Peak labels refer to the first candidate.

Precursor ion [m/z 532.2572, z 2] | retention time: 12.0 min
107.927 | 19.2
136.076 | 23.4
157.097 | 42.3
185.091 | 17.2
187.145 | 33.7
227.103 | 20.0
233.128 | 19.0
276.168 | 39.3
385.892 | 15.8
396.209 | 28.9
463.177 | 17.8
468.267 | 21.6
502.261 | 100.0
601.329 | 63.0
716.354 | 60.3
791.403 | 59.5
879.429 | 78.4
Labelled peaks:
276.168: y2
502.261: y4
601.329: y5
716.354: y6
879.429: y7
185.091: b2
463.177: b4
157.097: a2
227.103: internal PE
136.076: immonium Y
Assignment: SPYDVPETR
Estimated probability: 99%
Lower-ranked matches: none found
Precursor error: +1.6 ppm
Bond coverage: 5 of 8
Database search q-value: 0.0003
Species: Eubacterium maltosivorans
Precursor neutral mass: 1062.500 Da

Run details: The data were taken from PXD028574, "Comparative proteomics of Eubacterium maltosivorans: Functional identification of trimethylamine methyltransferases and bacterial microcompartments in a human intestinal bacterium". Sampled organism(s): Eubacterium maltosivorans. The sample: material: cells; medium: basal medium with 2.5 g/L peptone and 2.5 g/L yeast extract; treatment: carnitine; dose: 20 mM; time: late exponential phase. The proteins underwent trypsin digestion. Instrument used: Orbitrap Exploris 480. Fragmentation used: HCD.